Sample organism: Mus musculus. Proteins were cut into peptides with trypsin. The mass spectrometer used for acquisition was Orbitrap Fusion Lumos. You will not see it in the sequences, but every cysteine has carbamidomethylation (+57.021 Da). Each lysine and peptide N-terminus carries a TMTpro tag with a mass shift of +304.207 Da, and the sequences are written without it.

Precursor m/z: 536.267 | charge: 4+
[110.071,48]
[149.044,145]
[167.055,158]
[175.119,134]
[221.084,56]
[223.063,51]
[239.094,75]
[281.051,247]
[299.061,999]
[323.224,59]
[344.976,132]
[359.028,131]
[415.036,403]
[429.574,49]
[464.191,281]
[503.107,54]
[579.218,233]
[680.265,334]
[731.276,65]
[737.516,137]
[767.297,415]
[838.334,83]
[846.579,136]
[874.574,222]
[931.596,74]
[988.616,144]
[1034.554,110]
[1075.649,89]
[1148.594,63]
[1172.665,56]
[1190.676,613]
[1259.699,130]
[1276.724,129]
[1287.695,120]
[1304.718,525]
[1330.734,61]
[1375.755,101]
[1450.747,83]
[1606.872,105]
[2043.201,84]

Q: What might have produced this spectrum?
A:
  KHGGSDNASTDCER (very high)

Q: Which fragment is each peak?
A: immonium H (110.07); y1 (175.12); y3 (464.19); y4 (579.22); y5 (680.27); b1 (737.52); y6 (767.30); y7 (838.33); a2 (846.58); b2 (874.57); b3 (931.60); b4 (988.62); b5 (1075.65); b6-H2O (1172.67); b6 (1190.68); a7 (1276.72); b7-NH3 (1287.70); b7 (1304.72); b8 (1375.76)

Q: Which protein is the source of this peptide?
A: Nardilysin (Nrdc, Q8BHG1), residues 269 to 282.